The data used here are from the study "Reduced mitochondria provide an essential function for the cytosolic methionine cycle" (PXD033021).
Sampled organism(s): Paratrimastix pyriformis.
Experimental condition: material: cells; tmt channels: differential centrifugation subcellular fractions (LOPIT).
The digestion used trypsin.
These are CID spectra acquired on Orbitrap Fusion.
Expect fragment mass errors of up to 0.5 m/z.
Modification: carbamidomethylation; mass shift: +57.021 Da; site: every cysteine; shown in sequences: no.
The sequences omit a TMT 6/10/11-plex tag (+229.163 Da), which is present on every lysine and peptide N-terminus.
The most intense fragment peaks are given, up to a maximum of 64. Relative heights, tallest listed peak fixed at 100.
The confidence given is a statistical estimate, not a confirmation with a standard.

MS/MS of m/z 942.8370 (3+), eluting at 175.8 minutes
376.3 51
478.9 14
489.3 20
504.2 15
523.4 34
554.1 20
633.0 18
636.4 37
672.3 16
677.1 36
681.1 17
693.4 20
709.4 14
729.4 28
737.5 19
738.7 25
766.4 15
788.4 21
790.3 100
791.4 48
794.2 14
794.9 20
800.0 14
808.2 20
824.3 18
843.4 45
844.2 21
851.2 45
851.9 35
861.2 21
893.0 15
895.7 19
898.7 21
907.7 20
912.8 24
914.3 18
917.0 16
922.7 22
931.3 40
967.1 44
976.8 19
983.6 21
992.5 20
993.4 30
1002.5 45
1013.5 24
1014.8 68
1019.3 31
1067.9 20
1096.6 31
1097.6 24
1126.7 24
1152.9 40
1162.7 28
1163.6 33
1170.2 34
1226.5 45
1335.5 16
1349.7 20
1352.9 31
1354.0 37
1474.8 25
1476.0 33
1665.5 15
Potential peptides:
- FVEGQWWPVDGGIIGLPLQCAVR - fairly high
Monoisotopic mass: 2825.4890 Da
Mass error: +0.1 ppm
Share of listed intensity explained: 38%
Bond coverage: 9 of 22
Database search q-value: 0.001
From protein: Uncharacterized protein (PAPYR_8446, A0ABQ8UG08)
Position in protein: 1332-1354
Neutral mass: 2825.489 Da
Fragment matches:
376.3 51 n/a
478.9 14 y8²⁺
489.3 20 n/a
504.2 15 n/a
523.4 34 n/a
554.1 20 n/a
633.0 18 n/a
636.4 37 n/a
672.3 16 n/a
677.1 36 y13²⁺
681.1 17 n/a
693.4 20 n/a
709.4 14 n/a
729.4 28 y6-NH3
737.5 19 b10²⁺
738.7 25 n/a
766.4 15 n/a
788.4 21 n/a
790.3 100 b5
791.4 48 b5+i
794.2 14 n/a
794.9 20 b12²⁺
800.0 14 n/a
808.2 20 n/a
824.3 18 n/a
843.4 45 y7
844.2 21 y7+i
851.2 45 b13²⁺
851.9 35 n/a
861.2 21 n/a
893.0 15 n/a
895.7 19 n/a
898.7 21 b14-H2O²⁺
907.7 20 b14²⁺
912.8 24 n/a
914.3 18 n/a
917.0 16 y17-H2O²⁺
922.7 22 n/a
931.3 40 n/a
967.1 44 n/a
976.8 19 b6
983.6 21 b16-H2O²⁺
992.5 20 b16²⁺
993.4 30 n/a
1002.5 45 n/a
1013.5 24 y9
1014.8 68 n/a
1019.3 31 y18²⁺
1067.9 20 n/a
1096.6 31 n/a
1097.6 24 n/a
1126.7 24 y10
1152.9 40 b19-H2O²⁺
1162.7 28 b7
1163.6 33 n/a
1170.2 34 n/a
1226.5 45 n/a
1335.5 16 n/a
1349.7 20 n/a
1352.9 31 n/a
1354.0 37 y13
1474.8 25 n/a
1476.0 33 n/a
1665.5 15 n/a